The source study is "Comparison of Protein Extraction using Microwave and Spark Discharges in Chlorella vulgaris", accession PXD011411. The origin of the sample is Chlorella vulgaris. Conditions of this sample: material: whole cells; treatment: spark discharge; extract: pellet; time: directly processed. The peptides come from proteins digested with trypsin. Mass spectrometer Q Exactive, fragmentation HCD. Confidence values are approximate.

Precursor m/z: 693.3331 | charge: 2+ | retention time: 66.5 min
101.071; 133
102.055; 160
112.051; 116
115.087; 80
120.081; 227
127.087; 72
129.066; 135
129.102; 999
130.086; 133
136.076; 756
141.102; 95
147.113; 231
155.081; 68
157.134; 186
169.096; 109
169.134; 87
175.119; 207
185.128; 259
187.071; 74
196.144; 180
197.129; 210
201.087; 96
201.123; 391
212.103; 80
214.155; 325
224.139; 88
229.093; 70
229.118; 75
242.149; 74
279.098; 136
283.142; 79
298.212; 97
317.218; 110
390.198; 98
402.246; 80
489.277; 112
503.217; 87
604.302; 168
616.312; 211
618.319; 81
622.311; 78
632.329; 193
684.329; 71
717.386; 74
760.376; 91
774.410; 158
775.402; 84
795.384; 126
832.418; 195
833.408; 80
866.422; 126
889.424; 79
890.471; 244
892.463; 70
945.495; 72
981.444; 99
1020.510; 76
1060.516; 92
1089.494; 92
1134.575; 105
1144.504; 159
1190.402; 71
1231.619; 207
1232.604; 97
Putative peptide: QIYDAYGEEGLK - almost certain, 99%
Modified residues: none; Calculated monoisotopic mass: 1384.6511 Da; Cleavages seen: 7 of 11; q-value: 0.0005; Organism: Chlorella vulgaris; Precursor neutral mass: 1384.652 Da
Labelled peaks:
101.071; 133 = a1
102.055; 160 = imm E
112.051; 116 = unknown
115.087; 80 = unknown
120.081; 227 = unknown
127.087; 72 = unknown
129.066; 135 = unknown
129.102; 999 = y1-H2O
130.086; 133 = y1-NH3
136.076; 756 = imm Y
141.102; 95 = unknown
147.113; 231 = y1
155.081; 68 = unknown
157.134; 186 = unknown
169.096; 109 = unknown
169.134; 87 = unknown
175.119; 207 = unknown
185.128; 259 = unknown
187.071; 74 = unknown
196.144; 180 = unknown
197.129; 210 = unknown
201.087; 96 = unknown
201.123; 391 = unknown
212.103; 80 = unknown
214.155; 325 = a2
224.139; 88 = b2-H2O
229.093; 70 = unknown
229.118; 75 = unknown
242.149; 74 = b2
279.098; 136 = unknown
283.142; 79 = unknown
298.212; 97 = unknown
317.218; 110 = y3
390.198; 98 = unknown
402.246; 80 = unknown
489.277; 112 = unknown
503.217; 87 = b4-NH3
604.302; 168 = unknown
616.312; 211 = unknown
618.319; 81 = unknown
622.311; 78 = unknown
632.329; 193 = y6
684.329; 71 = precursor-H2O 2+
717.386; 74 = unknown
760.376; 91 = unknown
774.410; 158 = unknown
775.402; 84 = unknown
795.384; 126 = y7
832.418; 195 = unknown
833.408; 80 = unknown
866.422; 126 = y8
889.424; 79 = unknown
890.471; 244 = unknown
892.463; 70 = unknown
945.495; 72 = unknown
981.444; 99 = y9
1020.510; 76 = unknown
1060.516; 92 = unknown
1089.494; 92 = unknown
1134.575; 105 = unknown
1144.504; 159 = y10
1190.402; 71 = unknown
1231.619; 207 = unknown
1232.604; 97 = unknown